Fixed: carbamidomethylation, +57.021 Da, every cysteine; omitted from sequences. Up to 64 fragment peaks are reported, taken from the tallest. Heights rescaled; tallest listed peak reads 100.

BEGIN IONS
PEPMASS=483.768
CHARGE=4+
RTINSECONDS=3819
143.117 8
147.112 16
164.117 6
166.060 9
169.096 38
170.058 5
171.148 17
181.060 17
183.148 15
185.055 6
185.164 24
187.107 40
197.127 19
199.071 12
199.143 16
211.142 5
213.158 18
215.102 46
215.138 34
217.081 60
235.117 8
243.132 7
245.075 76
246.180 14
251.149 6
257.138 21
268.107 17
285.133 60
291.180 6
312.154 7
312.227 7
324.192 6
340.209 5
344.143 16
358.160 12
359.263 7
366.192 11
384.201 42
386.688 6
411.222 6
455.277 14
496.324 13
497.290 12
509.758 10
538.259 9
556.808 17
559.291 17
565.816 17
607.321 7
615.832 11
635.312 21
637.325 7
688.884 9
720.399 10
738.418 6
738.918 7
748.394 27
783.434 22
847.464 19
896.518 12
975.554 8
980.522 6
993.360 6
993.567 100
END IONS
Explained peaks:
147.112 y1 +K
246.180 y2 +V
359.263 y3 +L
496.324 y4 +H
783.434 y7 +GTE
896.518 y8 +L
993.567 y9 +P
497.290 y9++
565.816 y10++ +H
688.884 y12++ +VF
738.418 y13++ +V
215.102 b2 +VD
344.143 b3 +E
975.554 y9-H2O
556.808 y10-H2O++
187.107 a2
312.227 IVV internal
358.160 DEI internal
384.201 VFH internal
635.312 PLGTEH internal
738.918 y13++ isotope
Peptide: VDEIVVFHPLGTEHLVK (confident)
Modified residues: none | Formula: C90H142N22O25 | Matched intensity: 39% | Bonds covered: 12 of 16 | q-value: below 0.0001 | Protein's organism: Nitrospira moscoviensis | Residues the ladder does not order: V1-D2, V6-F7, G11-E13

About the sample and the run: The sample was obtained from Nitrospira moscoviensis. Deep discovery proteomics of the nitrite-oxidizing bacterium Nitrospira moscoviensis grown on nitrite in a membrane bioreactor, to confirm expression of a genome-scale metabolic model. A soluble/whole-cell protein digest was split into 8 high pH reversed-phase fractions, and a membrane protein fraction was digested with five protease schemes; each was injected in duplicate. Sample conditions: run type: fraction series; strain: M-1; genome: NZ_CP011801.1; material: cells; medium: NOB mineral salts medium with nitrite; setting: membrane bioreactor, steady state; extract: soluble protein fraction, high pH reversed-phase fractionated; fraction: high pH fraction 6. Enzyme: trypsin. For these measurements the instrument was Q Exactive.